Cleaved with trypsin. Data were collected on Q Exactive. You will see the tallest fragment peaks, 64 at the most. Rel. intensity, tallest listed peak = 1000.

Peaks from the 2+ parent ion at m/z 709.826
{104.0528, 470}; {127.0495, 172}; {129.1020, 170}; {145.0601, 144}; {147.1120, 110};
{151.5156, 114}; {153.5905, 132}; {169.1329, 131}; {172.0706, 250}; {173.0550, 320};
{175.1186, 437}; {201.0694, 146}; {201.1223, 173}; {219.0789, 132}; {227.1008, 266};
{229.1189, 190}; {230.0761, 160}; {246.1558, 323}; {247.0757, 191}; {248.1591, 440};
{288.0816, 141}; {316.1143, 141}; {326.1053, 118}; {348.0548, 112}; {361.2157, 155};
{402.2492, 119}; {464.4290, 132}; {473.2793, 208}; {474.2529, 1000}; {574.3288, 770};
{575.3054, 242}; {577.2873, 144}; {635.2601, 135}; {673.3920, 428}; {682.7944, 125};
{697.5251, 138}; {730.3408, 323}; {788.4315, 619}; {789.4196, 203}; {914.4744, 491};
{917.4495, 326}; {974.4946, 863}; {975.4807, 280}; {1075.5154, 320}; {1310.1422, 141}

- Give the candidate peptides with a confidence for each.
  GDGNTGEDVTANLR (secure)

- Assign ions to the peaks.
  * 175.1186 = y1
* 402.2492 = y3
* 473.2793 = y4
* 574.3288 = y5
* 673.3920 = y6
* 788.4315 = y7
* 974.4946 = y9
* 173.0550 = b2
* 230.0761 = b3
* 326.1053 = b4-H2O
* 145.0601 = a2

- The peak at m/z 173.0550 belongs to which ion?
  Peak at m/z 173.0550, assigned b2: the first 2 residues (GD), charge 1+.

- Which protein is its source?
  DNA ligase (ligA, A0A0K2GCN1), residues 171 to 184.